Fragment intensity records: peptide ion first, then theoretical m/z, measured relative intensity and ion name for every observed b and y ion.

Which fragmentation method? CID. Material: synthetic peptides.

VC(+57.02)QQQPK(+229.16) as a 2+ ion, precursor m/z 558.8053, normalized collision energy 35
[260.106:40] "b2"
[376.276:60] "y1"
[388.165:60] "b3"
[429.256:110] "y5^2"
[473.328:1000] "y2"
[509.271:100] "y6^2"
[516.224:130] "b4"
[601.387:150] "y3"
[644.282:460] "b5"
[729.446:70] "y4"
[741.335:20] "b6"
[857.504:60] "y5"

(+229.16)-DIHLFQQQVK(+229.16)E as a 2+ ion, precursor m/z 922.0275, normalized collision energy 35
[345.197:390] "b1"
[430.756:20] "y5^2"
[458.281:210] "b2"
[505.318:240] "y2"
[556.309:10] "b7^2"
[568.319:10] "y7^2"
[595.340:520] "b3"
[604.387:140] "y3"
[620.338:40] "b8^2"
[669.872:20] "b9^2"
[693.391:140] "y9^2"
[708.424:460] "b4"
[732.445:130] "y4"
[749.933:220] "y10^2"
[848.501:1000] "b10^2"
[855.493:310] "b5"
[860.504:210] "y5"
[983.551:160] "b6"
[988.562:310] "y6"
[1111.610:130] "b7"
[1135.631:750] "y7"
[1239.668:140] "b8"
[1248.715:390] "y8"
[1338.737:150] "b9"
[1385.774:340] "y9"
[1498.858:180] "y10"

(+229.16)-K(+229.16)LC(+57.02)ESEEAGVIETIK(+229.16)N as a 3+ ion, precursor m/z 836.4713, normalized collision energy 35
[430.775:20] "b3^2"
[473.792:20] "y6^2"
[490.319:150] "y2"
[495.296:40] "b4^2"
[538.812:40] "b5^2"
[587.428:60] "b1"
[603.403:210] "y3"
[667.855:330] "b7^2"
[700.512:30] "b2"
[703.374:360] "b8^2"
[704.450:240] "y4"
[731.884:990] "b9^2"
[759.914:10] "y12^2"
[781.418:1000] "b10^2"
[824.436:50] "y13^2"
[837.960:30] "b11^2"
[902.482:360] "b12^2"
[946.577:300] "y6"
[953.006:180] "b13^2"
[989.585:10] "b4"
[1009.548:60] "b14^2"
[1045.646:30] "y7"
[1076.617:30] "b5"
[1102.667:90] "y8"
[1173.704:50] "y9"
[1205.660:20] "b6"
[1302.747:20] "y10"
[1334.703:20] "b7"
[1405.740:30] "b8"
[1462.761:20] "b9"
[1518.821:10] "y12"
[1561.830:30] "b10"

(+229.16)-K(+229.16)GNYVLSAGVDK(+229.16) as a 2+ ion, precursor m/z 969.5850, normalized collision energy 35
[376.276:500] "y1"
[491.303:91] "y2"
[587.428:227] "b1"
[647.393:182] "y4"
[718.430:91] "y5"
[758.492:45] "b3"
[781.951:318] "b11^2"
[805.462:273] "y6"
[918.546:636] "y7"
[921.556:273] "b4"
[1017.614:91] "y8"
[1020.624:273] "b5"
[1133.708:273] "b6"
[1180.677:91] "y9"
[1220.740:136] "b7"
[1291.777:136] "b8"
[1348.799:91] "b9"
[1351.742:273] "y11"
[1447.867:136] "b10"
[1562.894:1000] "b11"

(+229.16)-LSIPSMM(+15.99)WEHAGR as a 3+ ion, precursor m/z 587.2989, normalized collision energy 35
[220.622:125] "y4^2"
[232.140:125] "y2"
[303.178:250] "y3"
[343.254:62] "b1"
[378.183:250] "y6^2"
[430.286:188] "b2"
[440.236:688] "y4"
[451.701:375] "y7^2"
[517.221:312] "y8^2"
[543.370:1000] "b3"
[560.737:1000] "y9^2"
[569.279:875] "y5"
[609.263:375] "y10^2"
[640.423:62] "b4"
[665.805:62] "y11^2"
[709.321:375] "y12^2"
[727.455:688] "b5"
[729.360:375] "b10^2"
[755.358:938] "y6"
[764.878:125] "b11^2"
[793.389:188] "b12^2"
[858.496:438] "b6"
[902.394:250] "y7"
[1005.531:250] "b7"

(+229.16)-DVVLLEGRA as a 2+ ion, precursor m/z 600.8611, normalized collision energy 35
[273.156:70] "y5^2"
[303.178:710] "y3"
[345.197:410] "b1"
[432.220:60] "y4"
[444.266:290] "b2"
[543.334:520] "b3"
[545.304:110] "y5"
[556.337:360] "b8^2"
[656.418:670] "b4"
[658.388:210] "y6"
[757.457:270] "y7"
[769.502:570] "b5"
[856.525:360] "y8"
[898.545:1000] "b6"
[955.566:90] "b7"

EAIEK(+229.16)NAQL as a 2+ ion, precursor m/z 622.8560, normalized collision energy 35
[201.087:30] "b2"
[260.160:90] "y2"
[314.171:100] "b3"
[331.198:80] "y3"
[400.739:60] "b5^2"
[401.753:60] "y5^2"
[443.214:30] "b4"
[445.241:50] "y4"
[457.761:90] "b6^2"
[466.274:50] "y6^2"
[493.279:110] "b7^2"
[522.816:210] "y7^2"
[557.309:1000] "b8^2"
[558.335:850] "y8^2"
[800.472:180] "b5"
[802.498:140] "y5"
[914.514:100] "b6"
[931.541:140] "y6"
[985.552:290] "b7"
[1044.625:10] "y7"